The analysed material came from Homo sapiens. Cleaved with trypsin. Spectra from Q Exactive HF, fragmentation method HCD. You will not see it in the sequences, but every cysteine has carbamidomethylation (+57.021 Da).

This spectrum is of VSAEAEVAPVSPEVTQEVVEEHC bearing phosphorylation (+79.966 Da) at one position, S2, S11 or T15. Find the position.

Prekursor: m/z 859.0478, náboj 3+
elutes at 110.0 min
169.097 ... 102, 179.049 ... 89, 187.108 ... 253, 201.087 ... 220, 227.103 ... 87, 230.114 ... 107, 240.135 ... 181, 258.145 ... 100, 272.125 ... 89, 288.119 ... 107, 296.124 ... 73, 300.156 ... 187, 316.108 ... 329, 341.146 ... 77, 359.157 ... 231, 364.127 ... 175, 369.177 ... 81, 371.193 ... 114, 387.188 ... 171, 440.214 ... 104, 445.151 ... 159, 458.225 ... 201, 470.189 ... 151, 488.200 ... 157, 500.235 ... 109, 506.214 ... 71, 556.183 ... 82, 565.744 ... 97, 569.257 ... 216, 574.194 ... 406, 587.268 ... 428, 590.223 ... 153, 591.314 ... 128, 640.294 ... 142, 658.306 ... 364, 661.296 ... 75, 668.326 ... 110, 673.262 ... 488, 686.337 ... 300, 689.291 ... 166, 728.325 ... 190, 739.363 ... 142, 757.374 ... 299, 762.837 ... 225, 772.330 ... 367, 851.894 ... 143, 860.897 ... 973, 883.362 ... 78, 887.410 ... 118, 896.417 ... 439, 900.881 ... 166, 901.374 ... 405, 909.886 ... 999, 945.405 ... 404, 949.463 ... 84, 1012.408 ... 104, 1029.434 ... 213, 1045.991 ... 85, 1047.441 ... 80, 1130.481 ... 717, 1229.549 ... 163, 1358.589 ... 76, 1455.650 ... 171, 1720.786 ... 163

The modification is assigned to S11: VSAEAEVAPVS(+79.97)PEVTQEVVEEHC. The observation of y12 2+ at 728.325, y9 at 1130.481 and y12 at 1455.650 is consistent with S11 and inconsistent with T15. S11, not S2, is consistent with b6 at 587.268, y15 2+ at 909.886 and y16 2+ at 945.405.

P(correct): 99%
Fragment ions:
mz,ion
179.05,y1
316.11,y2
445.15,y3
574.19,y4
673.26,y5
772.33,y6
901.37,y7
1029.43,y8
1130.48,y9
565.74,y9 2+
1229.55,y10
1358.59,y11
1455.65,y12
728.33,y12 2+
909.89,y15 2+
945.41,y16 2+
187.11,b2
258.15,b3
387.19,b4
458.23,b5
587.27,b6
686.34,b7
757.37,b8
556.18,y4-H2O
883.36,y7-H2O
1012.41,y8-NH3
506.21,y8-H2O 2+
762.84,y13-H3PO4 2+
1720.79,y15-H3PO4
860.90,y15-H3PO4 2+
900.88,y15-H2O 2+
896.42,y16-H3PO4 2+
1045.99,y19-H3PO4 2+
169.10,b2-H2O
240.14,b3-H2O
369.18,b4-H2O
440.21,b5-H2O
569.26,b6-H2O
668.33,b7-H2O
739.36,b8-H2O
201.09,int AE
227.10,int PE
230.11,int TQ
272.13,int AEA
288.12,int SAE
300.16,int AEV
341.15,int TQE-H2O
359.16,int TQE
364.13,int PVS(+79.97)
371.19,int AEVA
590.22,int PVS(+79.97)PE
689.29,int PVS(+79.97)PEV